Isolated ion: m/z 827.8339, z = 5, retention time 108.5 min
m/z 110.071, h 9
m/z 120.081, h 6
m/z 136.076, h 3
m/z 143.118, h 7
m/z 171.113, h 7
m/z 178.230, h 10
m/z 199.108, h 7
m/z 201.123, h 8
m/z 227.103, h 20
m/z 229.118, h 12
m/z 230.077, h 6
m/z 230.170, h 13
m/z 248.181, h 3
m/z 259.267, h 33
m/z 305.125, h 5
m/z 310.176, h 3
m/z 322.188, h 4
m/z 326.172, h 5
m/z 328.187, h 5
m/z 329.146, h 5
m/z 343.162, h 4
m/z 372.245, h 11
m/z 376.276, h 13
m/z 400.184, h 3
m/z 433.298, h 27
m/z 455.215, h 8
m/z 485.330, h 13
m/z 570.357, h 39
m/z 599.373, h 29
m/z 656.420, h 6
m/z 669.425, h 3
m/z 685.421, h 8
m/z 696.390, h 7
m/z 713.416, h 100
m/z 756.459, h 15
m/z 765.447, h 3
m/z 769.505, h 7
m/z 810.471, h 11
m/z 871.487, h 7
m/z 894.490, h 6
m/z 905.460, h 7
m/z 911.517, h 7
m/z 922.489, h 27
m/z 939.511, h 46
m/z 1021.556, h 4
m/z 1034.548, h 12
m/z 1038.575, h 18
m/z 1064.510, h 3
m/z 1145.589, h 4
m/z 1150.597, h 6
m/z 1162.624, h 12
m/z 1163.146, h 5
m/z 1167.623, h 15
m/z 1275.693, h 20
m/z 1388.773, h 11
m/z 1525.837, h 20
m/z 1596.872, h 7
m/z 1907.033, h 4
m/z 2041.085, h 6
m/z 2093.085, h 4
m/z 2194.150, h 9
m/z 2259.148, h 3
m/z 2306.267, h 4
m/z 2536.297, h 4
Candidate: (+229.16)-AALNNPEVEVVAVNDLTDANM(+15.99)LAHLLQYDSVHGK(+229.16) (0.99)
Share of listed intensity explained: 83%
Protein match: Glyceraldehyde-3-phosphate dehydrogenase 1 (gapA, P09124)
Position in protein: 20-53
Organism: Bacillus subtilis
Observed mass: 4134.133 Da
Labelled peaks: 376.28 is y1+, 433.30 is y2+, 570.36 is y3+, 669.43 is y4+, 756.46 is y5+, 871.49 is y6+, 1034.55 is y7+, 1275.69 is y9+, 1388.77 is y10+, 1525.84 is y11+, 1596.87 is y12+, 372.25 is b2+, 485.33 is b3+, 599.37 is b4+, 713.42 is b5+, 810.47 is b6+, 939.51 is b7+, 1038.58 is b8+, 1167.62 is b9+, 1145.59 is y8-NH3+, 1907.03 is y15-CH4SO+, 2194.15 is y18-CH4SO+, 2536.30 is y21-CH4SO+, 696.39 is b5-NH3+, 922.49 is b7-NH3+, 1150.60 is b9-NH3+, 685.42 is a5+, 911.52 is a7+, 143.12 is internal-VA-CO, 171.11 is internal-VA, 199.11 is internal-PE-CO, 201.12 is internal-EV-CO, 227.10 is internal-PE, 229.12 is internal-EV, 230.08 is internal-ND, 310.18 is internal-VEV-H2O, 322.19 is internal-LAH, 326.17 is internal-PEV, 328.19 is internal-VEV, 329.15 is internal-VND, 343.16 is internal-NDL, 400.18 is internal-AVND, 455.22 is internal-PEVE, 110.07 is imm. H, 136.08 is imm. Y, 230.17 is intact tag

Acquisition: Organism: Bacillus subtilis PY79. Experimental condition: strain: PY79; material: mature spores; extract: high pH reversed-phase peptide fraction; fraction: 4. Proteins were proteolysed with trypsin. Instrument: Orbitrap Fusion.